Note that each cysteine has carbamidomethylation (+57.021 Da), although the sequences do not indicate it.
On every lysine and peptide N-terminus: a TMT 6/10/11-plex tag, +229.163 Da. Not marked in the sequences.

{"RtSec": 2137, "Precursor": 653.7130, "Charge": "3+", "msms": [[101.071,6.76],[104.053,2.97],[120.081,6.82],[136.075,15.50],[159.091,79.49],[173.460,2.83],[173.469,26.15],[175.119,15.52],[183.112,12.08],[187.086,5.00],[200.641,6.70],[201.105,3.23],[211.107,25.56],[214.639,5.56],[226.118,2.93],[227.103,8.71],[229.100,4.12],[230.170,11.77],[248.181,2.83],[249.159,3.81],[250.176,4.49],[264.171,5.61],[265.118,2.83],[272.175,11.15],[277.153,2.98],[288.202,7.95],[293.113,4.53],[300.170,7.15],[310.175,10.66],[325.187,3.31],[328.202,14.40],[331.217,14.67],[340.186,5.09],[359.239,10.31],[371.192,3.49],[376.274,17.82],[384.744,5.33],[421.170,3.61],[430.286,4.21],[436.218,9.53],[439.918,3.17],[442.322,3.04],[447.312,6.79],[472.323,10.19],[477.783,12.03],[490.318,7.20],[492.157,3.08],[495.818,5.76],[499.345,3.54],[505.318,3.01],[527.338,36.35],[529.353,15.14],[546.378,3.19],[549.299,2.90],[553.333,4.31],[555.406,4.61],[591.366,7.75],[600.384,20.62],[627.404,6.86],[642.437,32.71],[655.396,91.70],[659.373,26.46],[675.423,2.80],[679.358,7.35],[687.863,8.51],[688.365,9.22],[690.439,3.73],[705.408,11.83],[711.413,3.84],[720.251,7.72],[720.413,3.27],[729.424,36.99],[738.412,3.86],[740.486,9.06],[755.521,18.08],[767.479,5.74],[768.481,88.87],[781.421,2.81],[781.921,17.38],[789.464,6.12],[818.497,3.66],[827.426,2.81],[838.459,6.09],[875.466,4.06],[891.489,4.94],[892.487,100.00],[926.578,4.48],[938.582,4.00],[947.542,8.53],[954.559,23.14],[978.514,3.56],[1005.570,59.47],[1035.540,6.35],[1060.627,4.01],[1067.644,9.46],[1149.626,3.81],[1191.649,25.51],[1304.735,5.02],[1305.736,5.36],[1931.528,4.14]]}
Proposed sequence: TPVQIWLYEQLAIR
Conf.: firm, 99%
Modified residues: only the fixed ones
Calculated monoisotopic mass: 1958.1192 Da
Intensity explained: 60%
Cleavages seen: 12 of 13
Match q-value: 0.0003
Precursor neutral mass: 1958.117 Da
Residues the ladder does not order: P2-V3
Peak identities: y1 = 175.119, y2 = 288.202, y3 = 359.239, y4 = 472.323, y5 = 600.384, y6 = 729.424, y7 = 892.487, y8 = 1005.570, y9 = 1191.649, y10 = 1304.735, b1 = 331.217, b3 = 527.338, b4 = 655.396, b5 = 768.481, b6 = 954.559, b7 = 1067.644, y6-H2O = 711.413, y7-NH3 = 875.466, a3 = 499.345, a4 = 627.404, a5 = 740.486, internal-LY-CO = 249.159, internal-YE-CO = 265.118, internal-IW-CO = 272.175, internal-LY = 277.153, internal-YE = 293.113, internal-IW = 300.170, internal-PVQ = 325.187, internal-EQL = 371.192, internal-YEQ = 421.170, Q immonium = 101.071, Y immonium = 136.075, W immonium = 159.091, intact tag = 230.170, y10 isotope = 1305.736

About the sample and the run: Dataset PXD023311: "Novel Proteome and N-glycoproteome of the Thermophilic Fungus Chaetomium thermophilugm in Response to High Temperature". The material is from Thermochaetoides thermophila. Recorded for this sample: strain: CGMCC 3.17990; material: mycelium; medium: CCM medium; time: 3 days growth; temperature: 30, 50 and 55 °C mixed in one TMT set; fraction: 13. The protein sample was treated with trypsin for digestion. For these measurements the instrument was Q Exactive Plus and fragmentation was done by HCD.